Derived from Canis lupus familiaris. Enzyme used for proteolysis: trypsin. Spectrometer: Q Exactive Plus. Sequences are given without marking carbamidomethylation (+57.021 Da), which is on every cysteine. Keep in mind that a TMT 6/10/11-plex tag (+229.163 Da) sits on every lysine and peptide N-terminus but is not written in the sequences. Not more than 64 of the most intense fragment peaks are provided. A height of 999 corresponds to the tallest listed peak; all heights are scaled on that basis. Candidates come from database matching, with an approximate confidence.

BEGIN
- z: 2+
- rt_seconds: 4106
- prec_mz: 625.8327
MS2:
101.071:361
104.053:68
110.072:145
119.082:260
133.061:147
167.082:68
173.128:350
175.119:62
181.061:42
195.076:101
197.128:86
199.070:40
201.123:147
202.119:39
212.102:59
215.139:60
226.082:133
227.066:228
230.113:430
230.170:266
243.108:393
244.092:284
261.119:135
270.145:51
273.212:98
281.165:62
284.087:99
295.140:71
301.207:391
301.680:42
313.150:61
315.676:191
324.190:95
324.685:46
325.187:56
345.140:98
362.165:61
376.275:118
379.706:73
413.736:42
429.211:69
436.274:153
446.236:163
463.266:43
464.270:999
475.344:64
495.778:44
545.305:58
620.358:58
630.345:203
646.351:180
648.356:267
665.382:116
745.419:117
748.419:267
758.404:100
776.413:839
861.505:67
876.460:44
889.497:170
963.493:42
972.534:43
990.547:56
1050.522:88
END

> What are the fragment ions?
101.071 = immonium Q | 133.061 = y1 | 197.128 = IT-H2O internal | 202.119 = TQ-CO internal | 212.102 = TQ-H2O internal | 215.139 = IT internal | 230.113 = TQ internal | 230.170 = whole tag | 243.108 = y2-H2O | 244.092 = y2-NH3 | 261.119 = y2 | 273.212 = a1 | 295.140 = PSQ-H2O internal | 301.207 = b1 | 313.150 = PSQ internal | 345.140 = y3-NH3 | 362.165 = y3 | 436.274 = a2 | 464.270 = b2 | 620.358 = a4 | 630.345 = b4-H2O | 648.356 = b4 | 748.419 = a5 | 758.404 = b5-H2O | 776.413 = b5 | 861.505 = a6 | 889.497 = b6 | 972.534 = b7-H2O | 990.547 = b7

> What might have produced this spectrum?
AYPSQITQN
Confidence in the match: confident, 99%
Close rivals: none in contention

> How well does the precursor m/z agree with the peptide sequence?
The mass error is +0.2 ppm, as the calculated m/z is 625.8326.

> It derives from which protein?
Kallikrein related peptidase 6 (KLK5, A0A8I3NMC1), residues 228 to 236; it is shared, with other genes numbering 1.